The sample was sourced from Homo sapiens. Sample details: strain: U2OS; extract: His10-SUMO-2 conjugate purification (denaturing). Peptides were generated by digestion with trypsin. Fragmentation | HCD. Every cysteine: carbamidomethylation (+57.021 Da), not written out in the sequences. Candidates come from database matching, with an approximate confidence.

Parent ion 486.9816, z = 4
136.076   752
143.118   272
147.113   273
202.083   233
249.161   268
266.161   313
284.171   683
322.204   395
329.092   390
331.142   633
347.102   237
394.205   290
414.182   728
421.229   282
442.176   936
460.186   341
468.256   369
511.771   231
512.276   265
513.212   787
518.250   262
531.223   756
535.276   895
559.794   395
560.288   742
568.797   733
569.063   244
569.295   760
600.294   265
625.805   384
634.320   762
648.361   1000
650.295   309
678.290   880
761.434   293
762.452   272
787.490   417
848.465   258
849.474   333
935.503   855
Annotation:
mz,ion
147.113,y1+ +K
284.171,y2+ +H
421.229,y3+ +H
535.276,y4+ +N
648.361,y5+ +L
761.434,y6+ +L
848.465,y7+ +S
935.503,y8+ +S
468.256,y8++
511.771,y9++ +S
568.797,y10++ +N
634.320,y11++ +M
347.102,b3+ +ECG
460.186,b4+ +I
531.223,b5+ +A
678.290,b6+ +F
266.161,y2-H2O+
518.250,y4-NH3+
559.794,y10-H2O++
560.288,y10-NH3++
625.805,y11-NH3++
329.092,b3-H2O+
442.176,b4-H2O+
513.212,b5-H2O+
650.295,a6+
202.083,NS internal
331.142,CGI internal
512.276,y9++ iso1
569.295,y10++ iso1
Sequence: ECGIAFMNSSSLLNHHK (near certain, 99%)
Modified residues: only the fixed ones | Theoretical neutral mass: 1943.8982 Da | Share of listed intensity explained: 78% | Neutral mass: 1943.897 Da | Residues the ladder does not order: E1-G3